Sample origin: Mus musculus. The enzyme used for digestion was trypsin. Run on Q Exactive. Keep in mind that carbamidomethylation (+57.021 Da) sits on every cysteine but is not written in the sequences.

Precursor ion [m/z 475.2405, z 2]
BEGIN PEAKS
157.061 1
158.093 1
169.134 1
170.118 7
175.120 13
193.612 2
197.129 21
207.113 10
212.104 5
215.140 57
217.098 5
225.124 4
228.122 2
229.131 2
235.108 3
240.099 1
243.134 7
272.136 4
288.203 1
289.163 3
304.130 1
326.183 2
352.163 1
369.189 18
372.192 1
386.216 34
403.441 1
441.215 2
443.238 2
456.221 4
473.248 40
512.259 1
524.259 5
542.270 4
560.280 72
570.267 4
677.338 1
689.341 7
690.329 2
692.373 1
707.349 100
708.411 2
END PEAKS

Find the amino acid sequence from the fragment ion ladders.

Precursor neutral mass is 948.466 Da (m/z 475.2405, charge state 2+).

The y series goes from the C-terminus, and its starting value is water plus a proton (19.018):
y1 175.120: +156.102 = R
y2 289.163: +114.043 = N
y3 386.216: +97.053 = P
y4 473.248: +87.032 = S
y5 560.280: +87.032 = S
y6 707.349: +147.069 = F
Gap from the last y ion to MH+: 242.12 = possibly E + L/I, or K + N (order not shown)

Sequence with mass gaps: (242.12 Da)FSSPNR.

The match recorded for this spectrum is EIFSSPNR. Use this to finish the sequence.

- EI: calculated 242.127, observed 242.12
The whole peptide comes to 948.466 Da, against 948.466 measured.

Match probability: 0.99
Peak assignments:
y1-NH3 158.093
y1 175.120
internal-FS-CO 207.113
internal-PN 212.104
a2 215.140
internal-FS-H2O 217.098
b2-H2O 225.124
y4-H2O 2+ 228.122
internal-FS 235.108
b2 243.134
y2-NH3 272.136
y2 289.163
y3-NH3 369.189
b3-H2O 372.192
y3 386.216
y4-NH3 456.221
y4 473.248
y5-H2O 542.270
y5 560.280
y6-H2O 689.341
y6-NH3 690.329
y6 707.349